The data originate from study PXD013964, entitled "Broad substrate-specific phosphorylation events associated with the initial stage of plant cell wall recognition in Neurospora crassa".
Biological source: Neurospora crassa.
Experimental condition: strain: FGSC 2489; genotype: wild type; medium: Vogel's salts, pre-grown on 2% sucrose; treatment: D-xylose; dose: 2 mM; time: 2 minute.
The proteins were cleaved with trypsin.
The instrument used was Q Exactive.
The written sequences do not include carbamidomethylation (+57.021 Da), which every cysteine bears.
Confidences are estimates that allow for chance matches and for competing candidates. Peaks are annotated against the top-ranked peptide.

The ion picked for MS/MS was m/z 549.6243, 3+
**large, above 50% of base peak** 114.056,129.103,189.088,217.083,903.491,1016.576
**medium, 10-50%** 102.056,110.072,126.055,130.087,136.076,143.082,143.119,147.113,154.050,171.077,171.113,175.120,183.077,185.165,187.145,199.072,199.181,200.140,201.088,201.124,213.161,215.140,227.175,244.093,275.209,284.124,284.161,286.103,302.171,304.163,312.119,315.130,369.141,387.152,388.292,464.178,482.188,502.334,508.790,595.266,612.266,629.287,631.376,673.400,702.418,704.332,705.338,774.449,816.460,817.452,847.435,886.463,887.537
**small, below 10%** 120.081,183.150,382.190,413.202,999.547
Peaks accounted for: y1 +K at 147.113, y2 +K at 275.209, y3 +L at 388.292, y4 +N at 502.334, y5 +E at 631.376, y6 +A at 702.418, y7 +N at 816.460, y8 +S at 903.491, y9 +L at 1016.576, y9^2 at 508.790, b1 +[Acetyl]-A at 114.056, b2 +S at 201.088, y1-18 at 129.103, y1-17 at 130.087, y8-17 at 886.463, y9-17 at 999.547, b2-18 at 183.077, b3-18 at 312.119, internal STI-18 at 284.161, internal STI at 302.171, internal NAE at 315.130, immonium E at 102.056
Peptide: [Acetyl]-ASESTILSNAENLKK 0.99
PTMs: acetylation on the N-terminus
Molecular formula: C69H119N19O27
Precursor mass error: -0.7 ppm
Intensity explained: 42%
Bond coverage: 11 of 14
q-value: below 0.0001
Taxon: Neurospora crassa
Measured neutral mass: 1645.851 Da